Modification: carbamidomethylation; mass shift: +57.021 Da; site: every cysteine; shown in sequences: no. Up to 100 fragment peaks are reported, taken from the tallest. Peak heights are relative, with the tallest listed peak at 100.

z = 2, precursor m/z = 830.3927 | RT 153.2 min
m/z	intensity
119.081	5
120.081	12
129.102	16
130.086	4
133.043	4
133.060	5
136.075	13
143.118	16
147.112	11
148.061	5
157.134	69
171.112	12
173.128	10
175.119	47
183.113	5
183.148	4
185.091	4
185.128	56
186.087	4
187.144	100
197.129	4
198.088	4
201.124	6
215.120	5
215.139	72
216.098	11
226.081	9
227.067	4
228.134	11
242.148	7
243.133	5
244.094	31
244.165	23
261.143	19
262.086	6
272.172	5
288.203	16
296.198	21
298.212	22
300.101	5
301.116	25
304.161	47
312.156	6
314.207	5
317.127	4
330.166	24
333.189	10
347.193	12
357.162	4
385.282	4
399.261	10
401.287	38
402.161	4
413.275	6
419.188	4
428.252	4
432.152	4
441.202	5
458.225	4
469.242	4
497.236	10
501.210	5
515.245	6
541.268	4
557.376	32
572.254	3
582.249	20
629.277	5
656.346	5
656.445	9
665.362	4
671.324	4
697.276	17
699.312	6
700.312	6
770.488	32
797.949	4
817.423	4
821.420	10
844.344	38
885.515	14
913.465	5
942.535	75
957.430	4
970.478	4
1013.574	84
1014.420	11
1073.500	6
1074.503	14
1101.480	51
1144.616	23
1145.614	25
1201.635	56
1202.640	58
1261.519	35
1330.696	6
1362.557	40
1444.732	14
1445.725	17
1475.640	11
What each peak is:
  175.119 y1 +R
  304.161 y2 +E
  419.188 y3 +D
  582.249 y4 +Y
  697.276 y5 +D
  844.344 y6 +F
  957.430 y7 +I
  1101.480 y9 +SG
  1261.519 y10 +C
  1362.557 y11 +T
  1475.640 y12 +L
  185.128 b2 +AI
  298.212 b3 +L
  399.261 b4 +T
  402.161 y3-NH3
  157.134 a2
  120.081 immonium F
  133.043 immonium C(cam)
  136.075 immonium Y
Putative peptide: AILTCSGIFDYDER
Match confidence: good, 90%
Modifications: only the fixed ones
Formula: C72H110N18O25S
Precursor error: +5.9 ppm
Bond coverage: 11 of 13
Precursor neutral mass: 1658.771 Da
Order taken from the database: A1-I2, S6-G7

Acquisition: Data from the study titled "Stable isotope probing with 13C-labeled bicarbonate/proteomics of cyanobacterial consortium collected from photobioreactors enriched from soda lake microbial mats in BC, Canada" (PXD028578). Cell pellets lysed in SDT buffer with bead beating and heating; FASP tryptic digestion; nanoLC on 50 cm PepMap C18 column, 260 min gradient, Q Exactive Plus Orbitrap; 13C/12C of peptides by Calis-p. Proteins were subjected to digestion with trypsin. The peptide ions were fragmented by HCD.